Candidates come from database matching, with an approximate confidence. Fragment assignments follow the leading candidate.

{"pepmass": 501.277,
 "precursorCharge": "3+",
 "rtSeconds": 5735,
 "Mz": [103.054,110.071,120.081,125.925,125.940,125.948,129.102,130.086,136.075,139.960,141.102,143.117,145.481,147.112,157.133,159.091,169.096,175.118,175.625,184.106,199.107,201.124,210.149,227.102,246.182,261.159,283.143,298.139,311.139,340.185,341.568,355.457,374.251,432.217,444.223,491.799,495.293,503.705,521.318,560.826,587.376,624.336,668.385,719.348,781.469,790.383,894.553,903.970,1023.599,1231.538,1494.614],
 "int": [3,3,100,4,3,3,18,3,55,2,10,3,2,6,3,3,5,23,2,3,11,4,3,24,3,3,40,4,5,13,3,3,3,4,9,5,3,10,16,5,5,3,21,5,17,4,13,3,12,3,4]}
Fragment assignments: [(120.081, "Imm-F"), (136.075, "Imm-Y"), (141.102, "int AP-CO"), (169.096, "int AP"), (175.118, "y(1)"), (199.107, "int PE-CO"), (227.102, "int PE"), (261.159, "y(4)++"), (283.143, "a(2)"), (298.139, "int APE"), (311.139, "b(2)"), (340.185, "int PEL"), (374.251, "y(3)"), (521.318, "y(4)"), (560.826, "y(9)++"), (668.385, "y(5)"), (781.469, "y(6)"), (894.553, "y(7)"), (1023.599, "y(8)")]
Potential peptides:
#1 FYAPELLFFAKR (confidence 99%)
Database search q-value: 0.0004
Protein match: Albumin (ALB, P02768)
Residues: 173-184
Protein's organism: Homo sapiens
Residues whose order the peaks leave open: F1-Y2, A10-K11

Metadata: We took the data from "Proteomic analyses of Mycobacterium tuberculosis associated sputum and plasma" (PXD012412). Organisms in this study: Mycobacterium tuberculosis and Homo sapiens. Recorded for this sample: extract: FASP tryptic digest. Proteins were cut into peptides with trypsin. Spectra from Q Exactive, fragmentation method HCD.